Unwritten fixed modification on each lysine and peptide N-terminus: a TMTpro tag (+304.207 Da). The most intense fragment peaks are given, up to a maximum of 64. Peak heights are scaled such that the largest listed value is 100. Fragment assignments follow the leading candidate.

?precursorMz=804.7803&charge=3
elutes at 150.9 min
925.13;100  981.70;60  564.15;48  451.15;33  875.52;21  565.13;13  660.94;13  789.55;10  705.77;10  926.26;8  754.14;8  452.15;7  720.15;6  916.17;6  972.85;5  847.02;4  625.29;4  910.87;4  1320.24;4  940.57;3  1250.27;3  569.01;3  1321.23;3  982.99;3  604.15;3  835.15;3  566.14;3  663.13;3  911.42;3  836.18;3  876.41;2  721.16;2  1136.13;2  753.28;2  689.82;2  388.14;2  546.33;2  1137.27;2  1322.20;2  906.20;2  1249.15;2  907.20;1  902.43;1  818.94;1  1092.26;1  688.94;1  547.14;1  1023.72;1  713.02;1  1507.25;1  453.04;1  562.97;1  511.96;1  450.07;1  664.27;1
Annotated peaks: 451.15 [y(1) +K], 564.15 [y(2) +L], 720.15 [y(4) +GV], 604.15 [b(3) +GEL], 625.29 [b(9)++], 660.94 [b(10)++ +A], 754.14 [b(12)++ +GE], 789.55 [b(13)++ +A], 875.52 [b(15)++ +DG], 925.13 [b(16)++ +V], 981.70 [b(17)++ +L], 452.15 [y(1) M+1], 565.13 [y(2) M+1], 721.16 [y(4) M+1]
Suggested sequence: GELSQGM[Oxidation]ILAGEADGVLK (0.99)
Mass error: -1.5 ppm | Matched intensity: 75% | Bond coverage: 9 of 17

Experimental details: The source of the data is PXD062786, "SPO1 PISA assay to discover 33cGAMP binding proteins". Biological source: Bacillus phage SPO1. Conditions of this sample: material: phage-infected cell lysate; extract: soluble protein after heat treatment (PISA); multiplexed conditions: buffer control, 3′3′-cGAMP 200 µM, 3′3′-cGG 200 µM; heat gradient 48–58 °C. The protein sample was treated with trypsin for digestion. The instrument in this experiment was Orbitrap Eclipse; ions were fragmented by CID. Fragments were measured at unit resolution, so match them within 0.5 m/z.